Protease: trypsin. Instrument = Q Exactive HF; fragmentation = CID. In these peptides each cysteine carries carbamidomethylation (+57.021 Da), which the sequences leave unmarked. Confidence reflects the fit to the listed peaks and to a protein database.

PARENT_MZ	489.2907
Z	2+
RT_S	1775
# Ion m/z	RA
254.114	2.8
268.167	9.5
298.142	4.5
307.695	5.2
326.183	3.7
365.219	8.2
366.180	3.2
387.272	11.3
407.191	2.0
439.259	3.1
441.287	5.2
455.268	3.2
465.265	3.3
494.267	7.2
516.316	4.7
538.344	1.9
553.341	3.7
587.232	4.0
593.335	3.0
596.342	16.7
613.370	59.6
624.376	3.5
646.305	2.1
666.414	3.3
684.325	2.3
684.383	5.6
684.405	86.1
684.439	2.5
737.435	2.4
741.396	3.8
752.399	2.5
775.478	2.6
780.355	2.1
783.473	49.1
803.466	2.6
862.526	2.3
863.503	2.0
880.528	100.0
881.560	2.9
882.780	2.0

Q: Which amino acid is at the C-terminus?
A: Arginine (R).

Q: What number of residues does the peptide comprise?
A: Residue count: 9.

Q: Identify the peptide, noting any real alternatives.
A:
1) PPVAPEVLR, probability 0.99

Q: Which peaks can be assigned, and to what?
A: 387.272 [y3]; 516.316 [y4]; 613.370 [y5]; 684.405 [y6]; 783.473 [y7]; 880.528 [y8]; 365.219 [b4]; 803.466 [b8]; 596.342 [y5-NH3]; 863.503 [y8-NH3]; 775.478 [a8]; 268.167 [int. PVA]; 298.142 [int. APE]

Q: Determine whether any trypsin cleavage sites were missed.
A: No site was missed.

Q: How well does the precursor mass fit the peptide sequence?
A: The computed m/z is 489.2926; the error is therefore -3.8 ppm.

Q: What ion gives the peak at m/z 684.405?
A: Ion y6 is the peak at m/z 684.405: the last 6 residues (APEVLR), charge 1+.